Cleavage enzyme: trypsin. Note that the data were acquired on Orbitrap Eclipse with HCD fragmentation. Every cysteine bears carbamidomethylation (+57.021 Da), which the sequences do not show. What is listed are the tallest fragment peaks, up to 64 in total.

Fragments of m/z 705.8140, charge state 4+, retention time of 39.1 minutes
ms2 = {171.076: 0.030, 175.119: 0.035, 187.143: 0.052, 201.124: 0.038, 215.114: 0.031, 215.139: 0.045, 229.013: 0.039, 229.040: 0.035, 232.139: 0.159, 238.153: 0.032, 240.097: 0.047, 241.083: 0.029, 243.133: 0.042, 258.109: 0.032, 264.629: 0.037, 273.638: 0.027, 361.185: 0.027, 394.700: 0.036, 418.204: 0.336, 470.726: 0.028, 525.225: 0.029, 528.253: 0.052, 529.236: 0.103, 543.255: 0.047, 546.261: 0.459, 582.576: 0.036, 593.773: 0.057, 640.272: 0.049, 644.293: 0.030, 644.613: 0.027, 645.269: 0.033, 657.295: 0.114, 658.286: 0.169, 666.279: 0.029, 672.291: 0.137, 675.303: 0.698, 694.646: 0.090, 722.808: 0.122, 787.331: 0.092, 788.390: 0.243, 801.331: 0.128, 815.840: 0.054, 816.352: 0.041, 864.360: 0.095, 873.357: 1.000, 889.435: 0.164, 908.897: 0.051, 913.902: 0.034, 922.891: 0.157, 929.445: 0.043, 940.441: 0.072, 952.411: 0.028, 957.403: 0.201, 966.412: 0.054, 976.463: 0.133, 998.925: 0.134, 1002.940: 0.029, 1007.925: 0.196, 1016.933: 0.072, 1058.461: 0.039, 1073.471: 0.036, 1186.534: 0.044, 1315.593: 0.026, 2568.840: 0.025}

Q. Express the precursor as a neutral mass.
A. 2819.227 Da, where the mass equals 4 times (m/z − 1.00728).

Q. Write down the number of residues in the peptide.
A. 25 amino acid residues.

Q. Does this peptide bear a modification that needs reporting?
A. None to report.

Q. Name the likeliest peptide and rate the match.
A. AGREEEEKEQEEEGDVSTLEQGEGR
Chance of being right: 0.99

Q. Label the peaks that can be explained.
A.
175.119	y(1)
187.143	int(TL-CO)
215.114	y(2)-NH3
215.139	int(TL)
232.139	y(2)
240.097	int(EQ-H2O)
243.133	int(LE)
258.109	int(EQ)
264.629	y(5)-H2O++
273.638	y(5)++
361.185	y(3)
394.700	y(7)++
418.204	y(4)
525.225	b(13)+++
528.253	y(5)-H2O
529.236	y(5)-NH3
543.255	b(5)
546.261	y(5)
582.576	b(15)+++
593.773	b(10)++
644.613	b(17)+++
657.295	y(6)-H2O
658.286	b(11)++
672.291	b(6)
675.303	y(6)
722.808	b(12)++
787.331	b(13)++
788.390	y(7)
801.331	b(7)
815.840	b(14)++
864.360	b(15)-H2O++
873.357	b(15)++
889.435	y(8)
913.902	b(16)-H2O++
922.891	b(16)++
929.445	b(8)
957.403	b(17)-H2O++
966.412	b(17)++
976.463	y(9)
1007.925	b(18)-H2O++
1016.933	b(18)++
1058.461	b(9)
1073.471	b(19)++
1186.534	b(10)
1315.593	b(11)

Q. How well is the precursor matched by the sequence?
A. The calculated m/z equals 705.8155; accordingly, the error equals -2.1 ppm.